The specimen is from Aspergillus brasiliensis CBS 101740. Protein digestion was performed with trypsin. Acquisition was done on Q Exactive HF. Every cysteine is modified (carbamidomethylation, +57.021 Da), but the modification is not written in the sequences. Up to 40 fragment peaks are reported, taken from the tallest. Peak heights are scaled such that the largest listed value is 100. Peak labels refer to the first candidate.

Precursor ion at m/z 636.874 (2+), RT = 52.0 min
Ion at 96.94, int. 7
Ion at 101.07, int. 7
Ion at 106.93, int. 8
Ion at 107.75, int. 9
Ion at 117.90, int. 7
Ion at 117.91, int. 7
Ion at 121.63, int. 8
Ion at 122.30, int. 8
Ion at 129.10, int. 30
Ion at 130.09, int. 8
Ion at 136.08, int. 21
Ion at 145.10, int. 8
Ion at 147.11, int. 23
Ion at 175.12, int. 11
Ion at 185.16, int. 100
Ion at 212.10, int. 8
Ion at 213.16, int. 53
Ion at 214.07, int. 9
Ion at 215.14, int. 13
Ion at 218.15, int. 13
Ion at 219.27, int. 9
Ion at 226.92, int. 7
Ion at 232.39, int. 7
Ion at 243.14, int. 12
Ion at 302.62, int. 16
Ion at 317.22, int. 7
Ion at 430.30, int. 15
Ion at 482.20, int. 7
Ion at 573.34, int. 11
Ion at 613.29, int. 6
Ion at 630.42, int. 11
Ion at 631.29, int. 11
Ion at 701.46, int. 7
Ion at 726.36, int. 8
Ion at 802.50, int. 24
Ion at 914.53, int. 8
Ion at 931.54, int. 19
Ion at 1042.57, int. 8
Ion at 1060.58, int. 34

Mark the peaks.
y1-H2O 129.10
y1-NH3 130.09
y1 147.11
a2 185.16
b2 213.16
int LE-CO 215.14
y2 218.15
int LE 243.14
y3 317.22
y4 430.30
y6 630.42
y7 701.46
y8 802.50
y9-NH3 914.53
y9 931.54
y10-H2O 1042.57
y10 1060.58

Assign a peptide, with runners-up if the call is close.
VLEETASLIVAK [secure, 99%]

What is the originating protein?
Mannitol-1-phosphate 5-dehydrogenase (ASPBRDRAFT_117349, A0A1L9UX80), residues 252 to 263.

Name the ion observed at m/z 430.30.
m/z 430.30, ion y4, the last 4 residues (IVAK), charge 1+.

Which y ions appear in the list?
y1, y2, y3, y4, y6, y7, y8, y9 and y10.

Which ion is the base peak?
At m/z 185.16 the ion is a2, which denotes the first 2 residues (VL), charge 1+, minus CO.